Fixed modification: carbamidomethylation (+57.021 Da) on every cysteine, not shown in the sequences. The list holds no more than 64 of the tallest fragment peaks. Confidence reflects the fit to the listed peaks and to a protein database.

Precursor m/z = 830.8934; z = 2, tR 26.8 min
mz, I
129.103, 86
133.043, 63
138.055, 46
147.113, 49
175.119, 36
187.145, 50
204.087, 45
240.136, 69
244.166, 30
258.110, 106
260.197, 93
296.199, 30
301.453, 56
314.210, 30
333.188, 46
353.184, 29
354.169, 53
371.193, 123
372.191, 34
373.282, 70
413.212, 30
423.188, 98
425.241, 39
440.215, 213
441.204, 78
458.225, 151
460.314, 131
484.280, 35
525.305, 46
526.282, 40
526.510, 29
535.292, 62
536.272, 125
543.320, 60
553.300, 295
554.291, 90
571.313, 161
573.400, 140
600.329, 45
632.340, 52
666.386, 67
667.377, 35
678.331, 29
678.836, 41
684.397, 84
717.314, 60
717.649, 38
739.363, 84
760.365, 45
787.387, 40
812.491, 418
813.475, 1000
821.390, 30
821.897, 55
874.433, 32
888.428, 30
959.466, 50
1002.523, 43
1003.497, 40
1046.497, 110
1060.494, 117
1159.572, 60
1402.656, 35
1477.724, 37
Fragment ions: {"y1": 147.113, "y2": 244.166, "y7": 760.365, "y8": 888.428, "y9": 959.466, "y10": 1046.497, "y11": 1159.572, "y1-H2O": 129.103, "parent-H2O++": 821.897, "immonium C(cam)": 133.043}
Putative IDs: {"GLCNGLSAQCPASTPK": "90%"}
Modified residues: only the fixed ones
Calculated mass: 1659.7709 Da
Share of listed intensity explained: 10%
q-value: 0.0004
Neutral mass: 1659.772 Da
Residues whose order the peaks leave open: G1-G5, C10-T14

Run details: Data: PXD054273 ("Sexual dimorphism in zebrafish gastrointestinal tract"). The sample material stems from Danio rerio. Label-free proteomics of the zebrafish gastrointestinal tract to identify proteins underlying sexual dimorphism in digestion, absorption and drug metabolism. Conditions of this sample: material: gastrointestinal tract. The peptides come from proteins digested with trypsin. Peptides were fragmented with HCD and the spectra were recorded on Q Exactive HF.